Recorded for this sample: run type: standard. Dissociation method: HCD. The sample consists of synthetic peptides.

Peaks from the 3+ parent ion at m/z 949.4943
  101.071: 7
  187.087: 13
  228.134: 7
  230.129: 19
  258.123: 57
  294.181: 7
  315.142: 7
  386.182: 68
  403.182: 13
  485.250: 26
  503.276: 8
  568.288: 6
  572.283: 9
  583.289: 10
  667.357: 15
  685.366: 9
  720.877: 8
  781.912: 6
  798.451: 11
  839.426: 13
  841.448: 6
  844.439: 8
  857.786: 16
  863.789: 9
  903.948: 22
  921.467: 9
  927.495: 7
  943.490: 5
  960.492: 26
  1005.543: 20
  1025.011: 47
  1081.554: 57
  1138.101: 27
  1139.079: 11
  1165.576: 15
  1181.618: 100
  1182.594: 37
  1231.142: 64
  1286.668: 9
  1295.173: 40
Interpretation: AWQVSLLELEDRLQC[+57.0215]PIC[+57.0215]LEVFK
Match confidence: 99%
Alternatives: n/a
Modifications: carbamidomethylation on C15 and carbamidomethylation on C18 | Chemical formula: C128H204N32O37S2 | Monoisotopic mass: 2845.4507 Da | Mass error: +3.7 ppm
Peak identities:
| m/z | ion |
|---|---|
| 1181.618 | y19++ |
| 386.182 | b3 |
| 1231.142 | y20++ |
| 258.123 | b2 |
| 1081.554 | y17++ |
| 1025.011 | y16++ |
| 1295.173 | y21++ |
| 1138.101 | y18++ |
| 960.492 | y15++ |
| 485.250 | b4 |
| 903.948 | y14++ |
| 1005.543 | y8 |
| 230.129 | a2 |
| 1165.576 | y9 |
| 667.357 | b6-H2O |
| 839.426 | y13++ |
| 798.451 | b7 |
| 583.289 | y9++ |
| 572.283 | b5 |
| 685.366 | b6 |
| 863.789 | y21+++ |
| 921.467 | b15++ |
| 1286.668 | y21-NH3++ |
| 720.877 | b12++ |
| 503.276 | y8++ |
| 101.071 | imm. Q |
| 228.134 | internal-QV |
| 927.495 | b8 |
| 294.181 | y2 |
| 841.448 | b14++ |
| 781.912 | y12++ |
| 943.490 | prec-H2O+++ |